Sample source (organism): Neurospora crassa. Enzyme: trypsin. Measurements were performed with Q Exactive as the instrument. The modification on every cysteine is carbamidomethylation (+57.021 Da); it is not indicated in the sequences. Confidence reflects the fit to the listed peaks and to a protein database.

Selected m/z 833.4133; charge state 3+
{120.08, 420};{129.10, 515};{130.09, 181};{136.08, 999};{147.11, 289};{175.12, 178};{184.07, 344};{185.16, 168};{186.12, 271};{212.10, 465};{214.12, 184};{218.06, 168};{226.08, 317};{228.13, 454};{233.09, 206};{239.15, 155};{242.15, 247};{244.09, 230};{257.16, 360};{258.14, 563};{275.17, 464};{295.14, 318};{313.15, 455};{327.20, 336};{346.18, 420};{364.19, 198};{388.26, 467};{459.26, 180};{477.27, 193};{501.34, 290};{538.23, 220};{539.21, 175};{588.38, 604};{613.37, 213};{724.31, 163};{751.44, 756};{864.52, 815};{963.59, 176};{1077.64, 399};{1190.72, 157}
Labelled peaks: 147.11 = y1 +K; 275.17 = y2 +Q; 388.26 = y3 +I; 501.34 = y4 +L; 588.38 = y5 +S; 751.44 = y6 +Y; 864.52 = y7 +L; 963.59 = y8 +V; 1077.64 = y9 +N; 1190.72 = y10 +L; 244.09 = b2 +EN; 129.10 = y1-H2O; 130.09 = y1-NH3; 257.16 = y2-H2O; 258.14 = y2-NH3; 226.08 = b2-H2O; 538.23 = b5-H2O; 539.21 = b5-NH3; 724.31 = b6-H2O; 313.15 = a3; 186.12 = int NV-CO; 212.10 = int NP; 214.12 = int NV; 218.06 = int GC; 228.13 = int LN; 242.15 = int IQ; 327.20 = int VLN; 346.18 = int LYS-H2O; 364.19 = int LYS; 477.27 = int LYSL; 136.08 = immonium Y
Candidate sequences:
- ENPNTWGCYSVLNVLYSLIQK 99%
Calculated monoisotopic mass: 2497.2311 Da
Mass error: -5.2 ppm
Organism: Neurospora crassa
Neutral mass: 2497.218 Da